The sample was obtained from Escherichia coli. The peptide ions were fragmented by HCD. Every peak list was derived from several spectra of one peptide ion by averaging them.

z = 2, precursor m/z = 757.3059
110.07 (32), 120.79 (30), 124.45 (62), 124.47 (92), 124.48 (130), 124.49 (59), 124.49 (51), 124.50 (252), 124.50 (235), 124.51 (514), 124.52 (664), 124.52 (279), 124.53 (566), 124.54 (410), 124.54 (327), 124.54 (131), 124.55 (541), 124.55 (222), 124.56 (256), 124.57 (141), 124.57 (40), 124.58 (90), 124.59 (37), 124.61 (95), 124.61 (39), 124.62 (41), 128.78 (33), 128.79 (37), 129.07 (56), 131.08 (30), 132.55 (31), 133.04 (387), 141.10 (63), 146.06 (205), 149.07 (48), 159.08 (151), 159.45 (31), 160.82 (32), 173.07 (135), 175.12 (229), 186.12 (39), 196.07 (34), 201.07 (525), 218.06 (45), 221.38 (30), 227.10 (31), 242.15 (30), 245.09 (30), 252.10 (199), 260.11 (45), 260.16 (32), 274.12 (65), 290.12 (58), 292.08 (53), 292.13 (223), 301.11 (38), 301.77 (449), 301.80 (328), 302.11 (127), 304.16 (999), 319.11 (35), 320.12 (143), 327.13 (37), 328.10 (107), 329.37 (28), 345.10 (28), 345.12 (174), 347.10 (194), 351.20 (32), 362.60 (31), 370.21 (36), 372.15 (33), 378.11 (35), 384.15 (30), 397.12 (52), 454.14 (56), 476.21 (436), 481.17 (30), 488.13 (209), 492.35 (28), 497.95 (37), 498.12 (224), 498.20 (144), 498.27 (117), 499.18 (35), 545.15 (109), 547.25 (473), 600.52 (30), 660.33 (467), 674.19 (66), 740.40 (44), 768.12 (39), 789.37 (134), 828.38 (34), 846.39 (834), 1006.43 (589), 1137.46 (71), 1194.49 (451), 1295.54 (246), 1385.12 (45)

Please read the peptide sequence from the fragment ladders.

Converting the precursor at m/z 757.3059 (2+) to neutral mass gives 1512.597 Da.

Starting from water plus a proton (19.018), the y series reads from the C-terminus:
y1 175.12: +156.10 = R
y2 304.16: +129.04 = E
y4 476.21: +172.05 = a gap, perhaps D + G
y5 547.25: +71.04 = A
y6 660.33: +113.08 = L/I
y7 789.37: +129.04 = E
y8 846.39: +57.02 = G
y(n) 1006.43: +160.04 = a gap, perhaps C + G
y(n) 1137.46: +131.03 = M
y(n) 1194.49: +57.03 = G
y(n) 1295.54: +101.05 = T
From the last y ion to the whole peptide (MH+): 218.06 = a gap, perhaps A + M(+15.99), or M + S

Putting the steps together: <218.06>TGM<160.04>GELA<172.05>ER. This is not a full sequence. Leu and Ile weigh the same, so both are written L.

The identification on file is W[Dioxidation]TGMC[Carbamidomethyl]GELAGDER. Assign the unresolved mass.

- W[Dioxidation]: calculated 218.069, observed 218.06
- C[Carbamidomethyl]: calculated 160.031, observed 160.04
- GD: calculated 172.048, observed 172.05
Its calculated mass is 1512.597 Da, and the precursor gives 1512.597.

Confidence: confident
Peak identities: y1 = 175.12; y2 = 304.16; y4 = 476.21; y5 = 547.25; y6 = 660.33; y7 = 789.37; y8 = 846.39; y9 = 1006.43; y10 = 1137.46; y11 = 1194.49; y12 = 1295.54; b2 = 320.12; y8-H2O = 828.38; b2-H2O = 302.11; a2 = 292.13; int LAG = 242.15; int TGM = 290.12; int C[Carbamidomethyl]GE = 347.10; imm C(cam) = 133.04